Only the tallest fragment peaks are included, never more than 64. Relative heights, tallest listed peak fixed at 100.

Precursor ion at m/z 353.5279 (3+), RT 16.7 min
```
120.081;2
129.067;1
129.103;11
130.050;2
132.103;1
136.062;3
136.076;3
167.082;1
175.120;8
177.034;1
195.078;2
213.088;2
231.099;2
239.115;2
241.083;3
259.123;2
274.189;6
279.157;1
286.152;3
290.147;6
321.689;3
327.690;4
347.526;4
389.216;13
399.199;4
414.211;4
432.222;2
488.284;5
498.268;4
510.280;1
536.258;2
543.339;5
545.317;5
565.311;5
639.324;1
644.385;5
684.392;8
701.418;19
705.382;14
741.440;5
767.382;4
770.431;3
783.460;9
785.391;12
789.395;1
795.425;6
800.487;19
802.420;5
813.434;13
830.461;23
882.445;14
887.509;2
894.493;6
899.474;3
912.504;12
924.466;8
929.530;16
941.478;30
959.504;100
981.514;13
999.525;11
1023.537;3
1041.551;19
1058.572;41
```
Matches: {"EERRVDRV": "99%"}
Modifications: none | Elemental formula: C42H75N17O15 | Theoretical neutral mass: 1057.5629 Da | Matched intensity: 30% | Bonds covered: 6 of 7 | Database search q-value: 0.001 | Protein: Zinc finger CCCH domain-containing protein 13 (ZC3H13, Q5T200) | Position in protein: 661-668
Identified fragments: y2 (274.189) | y3 (389.216) | y4 (488.284) | y5 (644.385) | y6 (800.487) | y7 (929.530) | b4^2 (286.152) | b6 (785.391) | y6-NH3 (783.460) | y7-NH3 (912.504) | b2-H2O (241.083) | b6-H2O (767.382) | b7-NH3 (924.466) | a2 (231.099) | precursor-H2O^3 (347.526) | precursor (1058.572)

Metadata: The biological material was derived from Homo sapiens. Sample conditions: material: lung tumor tissue; clinical group: non-small cell lung carcinoma; extract: MHC class I immunoprecipitation (W6/32), eluted peptides. The experiment did not involve protease digestion of the sample. Which instrument? orbitrap.